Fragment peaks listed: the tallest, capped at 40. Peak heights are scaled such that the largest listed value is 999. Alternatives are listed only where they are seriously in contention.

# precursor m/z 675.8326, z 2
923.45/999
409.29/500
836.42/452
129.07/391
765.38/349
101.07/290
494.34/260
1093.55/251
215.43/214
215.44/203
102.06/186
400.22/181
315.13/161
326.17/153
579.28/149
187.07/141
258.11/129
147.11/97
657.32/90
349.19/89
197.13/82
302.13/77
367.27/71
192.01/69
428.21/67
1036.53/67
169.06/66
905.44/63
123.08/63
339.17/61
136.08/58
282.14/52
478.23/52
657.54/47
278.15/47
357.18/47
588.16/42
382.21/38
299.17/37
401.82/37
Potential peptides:
  GAEGLSASVTEAMK, near certain, 99%
Molecular formula: C55H95N15O22S
Intensity explained: 67%
Cleavages seen: 11 of 13
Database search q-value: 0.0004
Taxon: Synechocystis sp.
Precursor neutral mass: 1349.651 Da
Order not fixed by the main ion series: G1-A2, S8-V9
Assigned peaks: 101.07 a2, 102.06 immonium E, 129.07 b2, 147.11 y1, 169.06 internal EG-H2O, 187.07 internal EG, 258.11 b3, 278.15 y2, 302.13 internal TEA, 315.13 b4, 349.19 y3, 400.22 a5, 428.21 b5, 478.23 y4, 579.28 y5, 765.38 y7, 836.42 y8, 905.44 y9-H2O, 923.45 y9, 1036.53 y10, 1093.55 y11

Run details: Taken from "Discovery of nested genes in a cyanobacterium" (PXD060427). This sample is of Synechocystis sp. PCC 6803 origin. Recorded for this sample: strain: PCC 6803 wild type; material: cells; genotype: wild type carrying rhamnose-inducible FLAG-tagged protein plasmid; medium: CD medium, high-density cultivation; time: 24 h after rhamnose induction; extract: anti-FLAG co-immunoprecipitation eluate. For digestion, trypsin was used. The data come from Q Exactive HF. The peak lists were processed by MaxQuant, which moves fragments of known charge to their 1+ m/z.